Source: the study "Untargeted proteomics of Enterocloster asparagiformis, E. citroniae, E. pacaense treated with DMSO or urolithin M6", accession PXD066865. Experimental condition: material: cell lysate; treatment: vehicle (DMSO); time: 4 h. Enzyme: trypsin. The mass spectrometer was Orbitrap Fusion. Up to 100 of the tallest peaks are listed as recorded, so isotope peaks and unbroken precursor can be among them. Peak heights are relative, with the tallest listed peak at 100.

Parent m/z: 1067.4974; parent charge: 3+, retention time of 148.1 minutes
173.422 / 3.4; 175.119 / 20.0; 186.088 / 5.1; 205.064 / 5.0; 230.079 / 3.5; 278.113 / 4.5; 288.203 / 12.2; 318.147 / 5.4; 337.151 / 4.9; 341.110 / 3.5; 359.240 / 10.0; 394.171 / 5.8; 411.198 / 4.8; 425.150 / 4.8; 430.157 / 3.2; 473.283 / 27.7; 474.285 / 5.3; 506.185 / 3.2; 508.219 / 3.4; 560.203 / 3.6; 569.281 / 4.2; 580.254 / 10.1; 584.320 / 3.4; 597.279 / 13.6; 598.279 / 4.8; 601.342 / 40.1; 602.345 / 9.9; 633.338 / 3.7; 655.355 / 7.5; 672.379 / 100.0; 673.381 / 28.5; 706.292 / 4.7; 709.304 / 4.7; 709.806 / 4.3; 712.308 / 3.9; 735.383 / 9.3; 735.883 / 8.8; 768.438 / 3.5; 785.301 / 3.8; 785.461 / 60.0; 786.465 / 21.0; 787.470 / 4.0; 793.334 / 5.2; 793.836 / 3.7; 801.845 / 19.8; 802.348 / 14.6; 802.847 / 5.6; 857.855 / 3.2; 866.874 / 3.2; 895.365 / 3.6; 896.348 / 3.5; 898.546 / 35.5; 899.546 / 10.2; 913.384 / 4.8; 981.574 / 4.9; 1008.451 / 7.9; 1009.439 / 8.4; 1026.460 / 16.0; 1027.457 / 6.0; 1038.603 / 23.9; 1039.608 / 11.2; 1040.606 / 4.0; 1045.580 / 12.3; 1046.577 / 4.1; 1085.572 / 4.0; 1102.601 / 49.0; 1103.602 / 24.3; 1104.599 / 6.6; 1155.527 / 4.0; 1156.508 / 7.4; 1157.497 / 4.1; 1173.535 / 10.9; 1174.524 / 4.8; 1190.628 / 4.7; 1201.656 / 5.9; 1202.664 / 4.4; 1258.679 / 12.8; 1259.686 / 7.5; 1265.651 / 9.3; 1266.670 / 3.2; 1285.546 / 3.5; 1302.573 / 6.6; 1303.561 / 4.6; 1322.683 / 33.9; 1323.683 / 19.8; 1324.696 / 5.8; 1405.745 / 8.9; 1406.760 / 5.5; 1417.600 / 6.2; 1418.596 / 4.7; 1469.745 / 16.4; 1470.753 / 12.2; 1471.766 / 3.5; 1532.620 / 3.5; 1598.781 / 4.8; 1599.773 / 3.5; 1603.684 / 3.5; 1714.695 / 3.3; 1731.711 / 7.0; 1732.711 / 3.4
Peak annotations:
ion	m/z
y1 +R	175.119
y2 +I	288.203
y3 +A	359.240
y4 +N	473.283
y5 +Q	601.342
y6 +A	672.379
y7 +L	785.461
y8 +L	898.546
y9 +M(ox)	1045.580
y10 +G	1102.601
y11 +Y	1265.651
y11++	633.338
y12 +G	1322.683
y13 +F	1469.745
y13++	735.383
y14 +E	1598.781
b2 +GQ	186.088
b5 +GPA	411.198
b6 +W	597.279
b7 +D	712.308
b9 +NS	913.384
b10 +L	1026.460
b11 +F	1173.535
b12 +E	1302.573
b13 +D	1417.600
b16 +NAE	1731.711
y5-NH3	584.320
y6-NH3	655.355
y7-NH3	768.438
y10-CH4SO	1038.603
y10-NH3	1085.572
b5-NH3	394.171
b6-NH3	580.254
b9-H2O	895.365
b9-NH3	896.348
b10-H2O	1008.451
b10-NH3	1009.439
b11-H2O	1155.527
b11-NH3	1156.508
b12-NH3	1285.546
b16-NH3	1714.695
a6	569.281
int GM(ox)	205.064
int DN	230.079
int GYG	278.113
int GM(ox)L	318.147
int GYGM(ox)	425.150
int EDNA	430.157
int FEDN	506.185
y4 M+1	474.285
b6 M+1	598.279
y5 M+1	602.345
y6 M+1	673.381
y13++ M+1	735.883
y7 M+1	786.465
y7 M+2	787.470
y8 M+1	899.546
b10 M+1	1027.457
y10-CH4SO M+1	1039.608
y10-CH4SO M+2	1040.606
y9 M+1	1046.577
y10 M+1	1103.602
y10 M+2	1104.599
y12 M+1	1323.683
y12 M+2	1324.696
b13 M+1	1418.596
y13 M+1	1470.753
y13 M+2	1471.766
y14 M+1	1599.773
b16 M+1	1732.711
Possible sequences:
1) GQGPAWDNSLFEDNAEFGYGM(ox)LLAQNAIR (99%)
PTMs: oxidation on M21; Error: +1.1 ppm; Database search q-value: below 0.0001; Order not shown by the fragments: G1-Q2, G3-A5, N8-S9, N14-A15